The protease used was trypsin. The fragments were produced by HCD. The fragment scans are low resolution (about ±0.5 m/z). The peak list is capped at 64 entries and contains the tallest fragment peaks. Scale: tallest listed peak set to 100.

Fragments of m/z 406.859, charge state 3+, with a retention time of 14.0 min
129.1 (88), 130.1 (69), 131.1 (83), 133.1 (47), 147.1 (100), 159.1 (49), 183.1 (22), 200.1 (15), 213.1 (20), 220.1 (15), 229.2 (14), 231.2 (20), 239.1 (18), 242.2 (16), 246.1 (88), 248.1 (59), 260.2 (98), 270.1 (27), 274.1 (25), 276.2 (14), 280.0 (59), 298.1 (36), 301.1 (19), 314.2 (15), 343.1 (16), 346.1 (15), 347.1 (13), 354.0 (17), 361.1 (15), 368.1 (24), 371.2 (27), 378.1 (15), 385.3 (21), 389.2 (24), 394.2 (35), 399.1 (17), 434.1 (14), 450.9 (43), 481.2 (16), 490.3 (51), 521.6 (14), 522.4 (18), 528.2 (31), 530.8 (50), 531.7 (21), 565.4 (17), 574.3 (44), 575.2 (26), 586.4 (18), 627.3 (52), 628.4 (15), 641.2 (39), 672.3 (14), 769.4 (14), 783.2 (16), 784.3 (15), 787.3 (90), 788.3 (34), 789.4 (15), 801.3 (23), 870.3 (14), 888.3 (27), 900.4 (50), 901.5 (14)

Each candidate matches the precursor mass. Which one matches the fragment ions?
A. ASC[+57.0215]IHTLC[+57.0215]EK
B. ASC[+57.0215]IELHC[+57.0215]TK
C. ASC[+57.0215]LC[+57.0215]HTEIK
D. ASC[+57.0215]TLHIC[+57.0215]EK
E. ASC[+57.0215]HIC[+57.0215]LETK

Candidate C. A count of matched b and y ions gives 10 for A, 9 for B, 15 for C, 8 for D and 9 for E.

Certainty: firm
Assigned peaks: 129.1 is y1-H2O, 131.1 is a2, 147.1 is y1, 159.1 is b2, 242.2 is y2-H2O, 260.2 is y2, 301.1 is b3-H2O or y7+++, 314.2 is y5++, 371.2 is y3-H2O, 389.2 is y3, 394.2 is y6++, 450.9 is y7++, 490.3 is y4, 530.8 is y8++, 574.3 is y9++, 627.3 is y5, 628.4 is y5 isotope, 787.3 is y6, 788.3 is y6 isotope, 900.4 is y7, 901.5 is y7 isotope